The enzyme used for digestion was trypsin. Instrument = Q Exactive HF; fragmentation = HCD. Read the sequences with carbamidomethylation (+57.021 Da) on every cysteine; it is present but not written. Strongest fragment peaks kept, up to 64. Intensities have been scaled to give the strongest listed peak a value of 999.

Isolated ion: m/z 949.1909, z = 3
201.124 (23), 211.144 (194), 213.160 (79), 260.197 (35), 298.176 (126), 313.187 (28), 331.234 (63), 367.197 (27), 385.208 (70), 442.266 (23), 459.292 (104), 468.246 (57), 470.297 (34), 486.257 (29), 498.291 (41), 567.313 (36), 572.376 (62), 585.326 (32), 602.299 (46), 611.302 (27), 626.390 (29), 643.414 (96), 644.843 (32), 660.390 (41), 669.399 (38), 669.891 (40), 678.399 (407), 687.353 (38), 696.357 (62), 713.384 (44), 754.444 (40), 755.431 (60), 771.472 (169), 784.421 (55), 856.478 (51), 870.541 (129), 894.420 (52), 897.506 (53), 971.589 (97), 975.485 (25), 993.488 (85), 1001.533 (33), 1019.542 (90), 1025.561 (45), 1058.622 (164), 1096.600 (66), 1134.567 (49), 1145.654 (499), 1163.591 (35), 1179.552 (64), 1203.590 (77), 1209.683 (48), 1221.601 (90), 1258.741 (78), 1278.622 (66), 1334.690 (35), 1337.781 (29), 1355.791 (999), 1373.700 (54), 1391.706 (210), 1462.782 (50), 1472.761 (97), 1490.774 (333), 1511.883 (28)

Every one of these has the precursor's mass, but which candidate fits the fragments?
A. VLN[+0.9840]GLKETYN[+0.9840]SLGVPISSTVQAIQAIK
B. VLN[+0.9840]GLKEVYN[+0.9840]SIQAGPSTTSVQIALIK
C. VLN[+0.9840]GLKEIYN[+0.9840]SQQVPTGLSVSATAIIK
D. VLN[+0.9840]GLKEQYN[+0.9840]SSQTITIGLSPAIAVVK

A fits best. For the b and y ions, the match counts are 28 for A, 6 for B, 6 for C and 5 for D.

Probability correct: 0.95
Labelled peaks: internal-SL 201.124; internal-PI 211.144; b2 213.160; y2 260.197; internal-PIS 298.176; internal-QAI 313.187; y3 331.234; b4-H2O 367.197; b4 385.208; y4-NH3 442.266; y4 459.292; a5 470.297; internal-PISST 486.257; b5 498.291; y5 572.376; internal-PISSTV 585.326; b11-H2O++ 602.299; b11++ 611.302; b6 626.390; y6 643.414; y13-H2O++ 669.399; y13-NH3++ 669.891; y13++ 678.399; b13-H2O++ 687.353; b13++ 696.357; y7-NH3 754.444; b7 755.431; y7 771.472; b8 856.478; y8 870.541; y9 971.589; b9-H2O 1001.533; b9 1019.542; y10 1058.622; b10 1134.567; y11 1145.654; b11-H2O 1203.590; b11 1221.601; y12 1258.741; b12 1334.690; y13-H2O 1337.781; y13 1355.791; b13-H2O 1373.700; b13 1391.706; a14 1462.782; b14-H2O 1472.761; b14 1490.774; y15 1511.883